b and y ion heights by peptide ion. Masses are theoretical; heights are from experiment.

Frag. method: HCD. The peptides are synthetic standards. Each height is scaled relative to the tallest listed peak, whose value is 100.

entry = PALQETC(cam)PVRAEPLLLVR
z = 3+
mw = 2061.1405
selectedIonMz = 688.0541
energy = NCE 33
mass/charge intensity label
169.097 78 b2
175.119 17 y1
274.187 1 y2
282.181 26 b3
387.271 2 y3
410.240 10 b4
500.355 3 y4
533.840 3 y9++
539.282 5 b5
631.901 16 y11++
676.835 5 b12++
710.492 15 y6
711.916 12 y12++
725.361 3 b13++
762.440 47 y13++
826.961 71 y14++
838.445 2 b15++
890.991 90 y15++
910.572 4 y8
947.533 100 y16++
983.051 75 y17++

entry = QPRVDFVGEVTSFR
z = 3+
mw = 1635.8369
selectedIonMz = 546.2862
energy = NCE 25
mass/charge intensity label
175.119 9 y1
226.119 1 b2
255.637 5 y4++
298.661 2 b5++
305.171 11 y5++
322.187 5 y2
372.195 9 b6++
398.203 4 y7++
409.219 24 y3
421.730 6 b7++
447.738 3 y8++
450.240 2 b8++
510.267 98 y4
514.762 15 b9++
564.296 4 b10++
596.315 6 b5
609.336 53 y5
614.820 10 b11++
706.370 1 y12++
738.378 18 y6
743.383 47 b6
754.896 5 y13++
795.400 100 y7
842.452 19 b7
894.468 3 y8
899.473 7 b8
1028.516 16 b9
1041.536 4 y9
1127.584 2 b10

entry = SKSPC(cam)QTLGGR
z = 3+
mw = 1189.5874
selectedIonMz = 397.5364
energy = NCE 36
mass/charge intensity label
175.119 42 y1
216.134 33 b2
232.140 8 y2
280.628 2 b5++
289.162 100 y3
303.166 18 b3
400.219 8 b4
402.246 64 y4
444.721 2 y8++
503.294 46 y5
560.250 5 b5
631.352 13 y6
791.383 7 y7

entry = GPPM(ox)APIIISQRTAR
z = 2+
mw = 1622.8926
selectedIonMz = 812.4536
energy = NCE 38
mass/charge intensity label
155.081 100 b2
175.119 48 y1
246.156 8 y2
252.134 36 b3
347.204 8 y3
399.170 16 b4
416.243 70 y7++
470.207 18 b5
577.854 48 y10++
613.372 27 y11++
718.395 11 y6
831.480 11 y7
944.564 13 y8
1154.700 69 y10
1225.738 15 y11

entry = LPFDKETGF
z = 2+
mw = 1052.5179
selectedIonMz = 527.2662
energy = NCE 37
mass/charge intensity label
166.086 42 y1
211.144 15 b2
223.108 25 y2
324.155 6 y3
358.213 1 b3
416.216 4 b7++
453.198 4 y4
470.724 100 y8++
473.239 2 b4
581.293 24 y5
601.334 2 b5
696.320 61 y6
730.377 2 b6
831.425 1 b7
843.388 82 y7
888.446 1 b8
940.441 18 y8

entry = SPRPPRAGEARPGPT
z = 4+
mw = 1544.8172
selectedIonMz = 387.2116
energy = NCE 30
mass/charge intensity label
120.066 1 y1
171.100 1 b3++
185.092 1 b2
217.118 2 y2
219.627 1 b4++
274.140 1 y3
316.839 1 b9+++
341.193 2 b3
346.204 1 b6++
381.722 1 b7++
392.551 12 b11+++
402.551 1 y12+++
410.233 1 b8++
424.902 2 b12+++
438.246 5 b4
443.909 100 b13+++
454.585 2 y13+++
474.754 6 b9++
476.260 1 b14+++
486.936 24 y14+++
506.270 1 y10++
510.273 1 b10++
527.294 1 y5
554.797 2 y11++
588.323 1 b11++
598.331 1 y6
603.323 3 y12++
636.850 1 b12++
784.395 1 y8
855.432 1 y9

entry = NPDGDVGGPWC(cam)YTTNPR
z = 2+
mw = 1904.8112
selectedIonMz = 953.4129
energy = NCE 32
mass/charge intensity label
175.119 6 y1
212.103 21 b2
272.172 41 y2
327.130 7 b3
384.151 3 b4
386.215 14 y3
487.262 14 y4
499.178 28 b5
549.245 1 y8++
588.310 23 y5
597.772 10 y9++
598.247 14 b6
626.282 3 y10++
655.268 5 b7
712.290 5 b8
751.373 25 y6
896.391 10 y16++
911.404 31 y7
995.422 2 b10
1097.483 7 y8
1194.536 45 y9
1251.557 35 y10
1308.579 100 y11
1407.647 21 y12
1522.674 6 y13
1579.696 18 y14
1694.723 5 y15

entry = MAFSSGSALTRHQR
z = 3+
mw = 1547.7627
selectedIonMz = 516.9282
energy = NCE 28
mass/charge intensity label
175.119 3 y1
203.085 19 b2
350.153 4 b3
437.185 1 b4
440.236 1 y3
441.257 1 y7++
513.284 11 y9++
556.800 23 y10++
600.316 54 y11++
673.850 100 y12++
709.368 46 y13++

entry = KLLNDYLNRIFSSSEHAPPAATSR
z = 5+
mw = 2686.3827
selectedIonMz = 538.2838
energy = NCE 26
mass/charge intensity label
175.119 12 y1
182.103 11 y3++
217.622 8 y4++
242.186 4 b2
262.151 24 y2
301.666 3 y6++
350.193 13 y7++
355.270 4 b3
363.199 80 y3
377.549 3 b9+++
434.236 81 y4
505.273 22 y5
522.288 4 b13+++
565.819 6 b9++
584.340 37 b5
602.326 10 y6
609.975 19 y17+++
639.999 28 b16+++
647.669 36 y18+++
649.310 8 y13++
663.678 100 b17+++
695.896 4 b11++
696.029 84 b18+++
699.378 16 y7
747.404 11 b6
752.059 56 b20+++
775.738 13 b21+++
890.965 10 b15++
995.013 22 b17++

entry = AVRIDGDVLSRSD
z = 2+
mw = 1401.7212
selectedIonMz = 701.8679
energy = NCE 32
mass/charge intensity label
134.045 6 y1
171.113 21 b2
221.077 13 y2
327.214 29 b3
377.178 4 y3
440.298 8 b4
464.210 8 y4
470.267 4 b9++
555.325 88 b5
577.294 7 y5
591.833 53 b11++
616.815 10 y11++
635.349 39 b12++
676.362 86 y6
727.373 100 b7
791.389 6 y7
826.442 29 b8
848.411 83 y8
939.526 26 b9
963.438 36 y9
1026.558 10 b10
1076.522 29 y10

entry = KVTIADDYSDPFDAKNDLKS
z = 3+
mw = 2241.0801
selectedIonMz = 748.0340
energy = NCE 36
mass/charge intensity label
106.050 8 y1
228.171 35 b2
234.145 100 y2
329.218 42 b3
347.229 42 y3
388.219 7 y7++
442.302 35 b4
445.733 5 y8++
462.256 11 y4
497.248 3 b9++
513.340 18 b5
519.267 7 y9++
567.793 41 y10++
576.299 26 y5
603.288 2 b11++
625.307 3 y11++
628.366 24 b6
704.394 19 y6
743.393 67 b7
750.354 3 y13++
775.431 26 y7
890.458 26 y8
900.900 4 y16++
906.457 11 b8
993.489 5 b9
1037.526 13 y9
1108.516 41 b10
1134.579 30 y10
1249.606 3 y11
1336.638 4 y12